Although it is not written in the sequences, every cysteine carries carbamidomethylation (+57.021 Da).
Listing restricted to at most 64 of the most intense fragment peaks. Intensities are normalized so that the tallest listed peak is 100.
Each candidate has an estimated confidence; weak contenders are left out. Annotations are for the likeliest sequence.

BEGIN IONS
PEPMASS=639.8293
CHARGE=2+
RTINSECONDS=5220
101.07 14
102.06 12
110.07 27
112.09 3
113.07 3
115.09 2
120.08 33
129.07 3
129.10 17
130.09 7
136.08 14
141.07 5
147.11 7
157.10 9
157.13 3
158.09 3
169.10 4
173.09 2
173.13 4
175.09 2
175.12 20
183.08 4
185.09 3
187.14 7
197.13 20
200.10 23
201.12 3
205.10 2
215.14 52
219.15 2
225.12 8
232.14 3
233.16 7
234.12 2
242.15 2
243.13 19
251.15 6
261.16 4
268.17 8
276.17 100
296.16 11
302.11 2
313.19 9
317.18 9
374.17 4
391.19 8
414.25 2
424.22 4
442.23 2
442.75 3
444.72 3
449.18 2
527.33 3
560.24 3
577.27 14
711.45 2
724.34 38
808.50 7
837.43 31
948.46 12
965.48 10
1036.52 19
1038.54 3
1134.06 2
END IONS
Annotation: 276.17: y2; 215.14: a2; 724.34: y5; 120.08: immonium F; 837.43: y6; 200.10: internal AQ; 175.12: y1; 1036.52: y8; 243.13: b2; 577.27: y4; 101.07: immonium Q; 948.46: y7-NH3; 102.06: a1; 296.16: b3-H2O; 965.48: y7; 313.19: internal LAQ; 225.12: b2-H2O; 391.19: y3; 233.16: internal LF-CO; 424.22: b4-H2O; 374.17: y3-NH3; 261.16: internal LF; 560.24: y4-NH3; 112.09: immonium R-NH3; 158.09: y1-NH3; 449.18: internal FWD; 442.23: b4; 242.15: internal QL; 302.11: internal WD
Candidate: ELAQLFWDTR (very strong, 99%)
Chemical formula: C59H87N15O17
Backbone bonds with an ion: 8 of 9
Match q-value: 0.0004
Source protein: Microcystin LR degradation protein MlrC (HMPREF9195_01394, A0AA87NPS9)
Position in protein: 262-271
Residues whose order the peaks leave open: E1-L2

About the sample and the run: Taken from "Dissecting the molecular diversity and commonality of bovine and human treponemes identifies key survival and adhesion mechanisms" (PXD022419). Sample conditions: organism: Treponema sp. T19; material: cell pellet. Protease for the digest: trypsin. The mass spectrometer used for acquisition was Q Exactive.